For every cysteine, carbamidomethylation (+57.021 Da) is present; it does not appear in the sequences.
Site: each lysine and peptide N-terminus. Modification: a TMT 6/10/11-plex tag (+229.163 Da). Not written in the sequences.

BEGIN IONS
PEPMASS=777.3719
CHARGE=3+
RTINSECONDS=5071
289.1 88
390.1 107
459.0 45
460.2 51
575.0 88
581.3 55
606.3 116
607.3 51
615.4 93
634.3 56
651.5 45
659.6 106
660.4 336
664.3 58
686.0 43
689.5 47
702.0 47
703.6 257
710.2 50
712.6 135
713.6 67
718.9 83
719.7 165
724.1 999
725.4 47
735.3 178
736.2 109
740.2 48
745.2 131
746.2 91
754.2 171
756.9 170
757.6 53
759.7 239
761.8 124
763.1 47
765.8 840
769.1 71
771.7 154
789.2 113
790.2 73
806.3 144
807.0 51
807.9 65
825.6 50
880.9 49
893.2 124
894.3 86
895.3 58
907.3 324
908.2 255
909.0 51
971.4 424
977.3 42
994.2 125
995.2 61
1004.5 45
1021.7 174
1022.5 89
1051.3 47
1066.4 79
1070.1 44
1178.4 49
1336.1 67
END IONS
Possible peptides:
1) QTFGPFPSSSATSACNATNR, probability 0.99
PTMs: only the fixed ones
Chemical formula: C95[13C]4H153N28[15N]O34S
Theoretical neutral mass: 2329.0960 Da
Explained intensity: 34%
Protein: Activating signal cointegrator 1 complex subunit 3 (Ascc3, E9PZJ8)
Location: 117-136
Organism: Mus musculus
Measured neutral mass: 2329.094 Da
Residues whose order the peaks leave open: Q1-T2, G4-F6, S10-A11, N16-A17, N19-R20
Ions assigned: y(2) (289.1), y(3) (390.1), b(2) (459.0), y(5) (575.0), b(3) (606.3), b(3) iso1 (607.3), b(12)-H2O 2+ (710.2), y(14) 2+ (712.6), b(12) 2+ (719.7), y(6) (735.3), y(6) iso1 (736.2), y(7)-NH3 or b(14)-H2O 2+ (789.2), y(7) (806.3), y(8) (893.2), y(8) iso1 (894.3), b(6) (907.3), b(17) 2+ (971.4), y(9)-NH3 (977.3), y(9) (994.2), y(9) iso1 (995.2), b(7) (1004.5), b(18) 2+ (1021.7), b(9) (1178.4)

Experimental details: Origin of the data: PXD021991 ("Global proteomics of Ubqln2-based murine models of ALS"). Organisms in this study: Homo sapiens and Mus musculus. Conditions of this sample: material: hippocampus; tmt channels: Ubqln2 knockout and wild type littermates mixed; method: TMT10-plex SPS-MS3, Orbitrap Fusion; fraction: 9. Protein digestion was performed with trypsin. Fragmentation was done with CID. Fragment masses are of low resolution, good to about 0.5 m/z.